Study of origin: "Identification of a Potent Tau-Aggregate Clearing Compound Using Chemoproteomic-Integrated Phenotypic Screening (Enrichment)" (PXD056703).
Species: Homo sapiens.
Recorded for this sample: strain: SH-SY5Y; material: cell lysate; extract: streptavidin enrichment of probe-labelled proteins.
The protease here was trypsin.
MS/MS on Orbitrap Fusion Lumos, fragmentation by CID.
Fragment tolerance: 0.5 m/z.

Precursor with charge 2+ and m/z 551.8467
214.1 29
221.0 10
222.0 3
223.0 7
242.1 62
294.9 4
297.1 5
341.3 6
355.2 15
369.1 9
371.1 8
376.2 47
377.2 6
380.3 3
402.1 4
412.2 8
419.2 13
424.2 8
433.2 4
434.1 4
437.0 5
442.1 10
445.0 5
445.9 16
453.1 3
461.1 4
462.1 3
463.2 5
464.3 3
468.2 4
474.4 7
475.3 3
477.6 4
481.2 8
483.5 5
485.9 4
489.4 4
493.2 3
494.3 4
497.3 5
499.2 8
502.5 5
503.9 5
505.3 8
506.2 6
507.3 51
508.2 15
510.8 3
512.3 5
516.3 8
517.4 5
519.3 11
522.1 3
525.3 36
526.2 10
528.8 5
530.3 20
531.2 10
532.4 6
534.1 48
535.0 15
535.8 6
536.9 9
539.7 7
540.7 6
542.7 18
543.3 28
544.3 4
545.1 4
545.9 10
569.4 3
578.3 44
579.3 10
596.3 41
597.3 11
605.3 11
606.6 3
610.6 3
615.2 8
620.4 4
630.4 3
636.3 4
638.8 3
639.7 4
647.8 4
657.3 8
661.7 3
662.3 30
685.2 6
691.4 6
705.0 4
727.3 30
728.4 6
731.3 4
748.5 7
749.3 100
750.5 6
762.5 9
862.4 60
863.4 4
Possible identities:
1. VIQALAMK[TMT6plex] (prob. 99%)
PTMs: a TMT 6/10/11-plex tag on K8 | Molecular formula: C47[13C]4H92N11[15N]O12S | Precursor error: +0.5 ppm | Source protein: Leucine-rich PPR motif-containing protein, mitochondrial (LRPPRC, P42704) | Taxon: Homo sapiens
Peak identities: y1 (376.2), y1 isotope (377.2), b4 (412.2), y6++ (445.9), y2 (507.3), b5 (525.3), b5 isotope (526.2), p-H2O++ (542.7), y3 (578.3), b6 (596.3), b6 isotope (597.3), y4 (691.4), b7 (727.3), b7 isotope (728.4), y5 (762.5)